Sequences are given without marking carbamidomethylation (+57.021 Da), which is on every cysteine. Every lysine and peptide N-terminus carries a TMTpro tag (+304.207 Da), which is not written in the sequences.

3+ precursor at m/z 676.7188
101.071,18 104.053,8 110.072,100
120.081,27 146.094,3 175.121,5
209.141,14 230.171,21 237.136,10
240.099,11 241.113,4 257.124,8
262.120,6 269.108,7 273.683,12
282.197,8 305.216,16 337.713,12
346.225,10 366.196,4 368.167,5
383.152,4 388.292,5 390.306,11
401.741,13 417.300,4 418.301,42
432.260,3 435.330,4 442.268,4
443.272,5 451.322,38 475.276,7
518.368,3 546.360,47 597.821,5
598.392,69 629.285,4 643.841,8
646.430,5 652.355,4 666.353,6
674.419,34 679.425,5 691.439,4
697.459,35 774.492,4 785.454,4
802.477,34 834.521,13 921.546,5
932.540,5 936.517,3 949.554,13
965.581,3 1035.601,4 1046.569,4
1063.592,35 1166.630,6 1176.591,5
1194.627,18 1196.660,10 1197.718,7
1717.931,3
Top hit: LQQQFNMHVFK
Certainty: near certain, 99%
Competing matches: -
Molecular formula: C81[13C]14H148N20[15N]4O22S
Explained intensity: 76%
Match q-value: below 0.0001
Protein: Unconventional myosin-Va (Myo5a, Q99104)
Taxon: Mus musculus
Neutral mass: 2027.135 Da
Order not fixed by the main ion series: none
Interpreted peaks: 101.071 -> imm(Q) | 104.053 -> imm(M) | 110.072 -> imm(H) | 120.081 -> imm(F) | 209.141 -> int. HV-CO | 237.136 -> int. HV | 241.113 -> int. MH-CO | 257.124 -> int. QQ | 262.120 -> int. FN | 269.108 -> int. MH | 305.216 -> whole tag | 383.152 -> int. NMH | 390.306 -> a_1 | 418.301 -> b_1 | 451.322 -> y_1 | 518.368 -> a_2 | 546.360 -> b_2 | 598.392 -> y_2 | 646.430 -> a_3 | 666.353 -> b_8++ | 674.419 -> b_3 | 697.459 -> y_3 | 785.454 -> b_4-NH3 | 802.477 -> b_4 | 834.521 -> y_4 | 949.554 -> b_5 | 1035.601 -> a_6 | 1046.569 -> b_6-NH3 | 1063.592 -> b_6 | 1166.630 -> a_7 | 1194.627 -> b_7

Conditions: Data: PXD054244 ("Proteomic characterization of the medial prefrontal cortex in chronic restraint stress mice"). This sample is of Mus musculus origin. Experimental condition: material: medial prefrontal cortex. Digestion: trypsin. For these measurements the instrument was Orbitrap Fusion Lumos.